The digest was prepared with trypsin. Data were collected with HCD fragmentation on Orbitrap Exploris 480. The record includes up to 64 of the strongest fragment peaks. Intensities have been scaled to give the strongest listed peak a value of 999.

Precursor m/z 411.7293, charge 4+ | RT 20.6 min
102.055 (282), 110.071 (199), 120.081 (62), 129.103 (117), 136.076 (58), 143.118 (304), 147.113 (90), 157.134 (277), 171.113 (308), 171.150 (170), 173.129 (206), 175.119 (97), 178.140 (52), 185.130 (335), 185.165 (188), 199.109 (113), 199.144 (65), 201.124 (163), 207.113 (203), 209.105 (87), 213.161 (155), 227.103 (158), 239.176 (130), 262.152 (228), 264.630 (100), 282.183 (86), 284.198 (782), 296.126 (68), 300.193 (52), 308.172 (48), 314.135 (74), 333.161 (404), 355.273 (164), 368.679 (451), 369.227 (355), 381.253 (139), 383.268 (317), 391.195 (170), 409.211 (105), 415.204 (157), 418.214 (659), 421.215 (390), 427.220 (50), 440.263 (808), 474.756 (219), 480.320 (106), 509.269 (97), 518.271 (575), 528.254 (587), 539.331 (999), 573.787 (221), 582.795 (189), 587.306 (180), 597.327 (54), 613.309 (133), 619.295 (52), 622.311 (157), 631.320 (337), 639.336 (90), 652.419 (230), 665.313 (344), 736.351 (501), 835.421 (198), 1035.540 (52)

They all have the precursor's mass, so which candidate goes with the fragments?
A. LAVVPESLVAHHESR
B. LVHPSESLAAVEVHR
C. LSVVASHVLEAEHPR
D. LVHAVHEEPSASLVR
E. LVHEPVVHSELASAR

Answer: A, LAVVPESLVAHHESR. Tally of matched b and y ions: 21 for A, 2 for B, 3 for C, 2 for D and 2 for E.

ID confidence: confident
Labelled peaks:
- b3, 284.20
- y7 2+, 418.21
- y4, 528.25
- y9 2+, 518.27
- y6, 736.35
- y6 2+, 368.68
- y5 2+, 333.16
- y11 3+, 421.22
- y5, 665.31
- y11 2+, 631.32
- b2, 185.13
- b4, 383.27
- Imm-E, 102.06
- a2, 157.13
- y2, 262.15
- y10-H2O 2+, 573.79
- y8 2+, 474.76
- int(SL-CO), 173.13
- Imm-H, 110.07
- y7, 835.42
- y10 2+, 582.80
- int(LV-CO), 185.17
- y3, 391.20
- int(VV-CO), 171.15
- a4, 355.27
- int(SL), 201.12
- int(PE), 227.10
- y11-H2O 2+, 622.31
- int(LV), 213.16
- int(PE-CO), 199.11
- b5, 480.32
- y7-H2O 2+, 409.21
- y4 2+, 264.63
- y9-H2O 2+, 509.27
- y1, 175.12
- int(AH), 209.11
- int(SLV-H2O), 282.18
- int(PES), 314.14
- int(PES-H2O), 296.13
- int(VV), 199.14
- int(PESLVA), 597.33
- y9, 1035.54
- int(SLV), 300.19
- int(PESL), 427.22
- int(VAH), 308.17
Likely co-fragmented peptide: GLIVAPPR, 2+, precursor 411.77. Ions: b2 171.11, y3 369.23, y4 440.26, y5 539.33, y6 652.42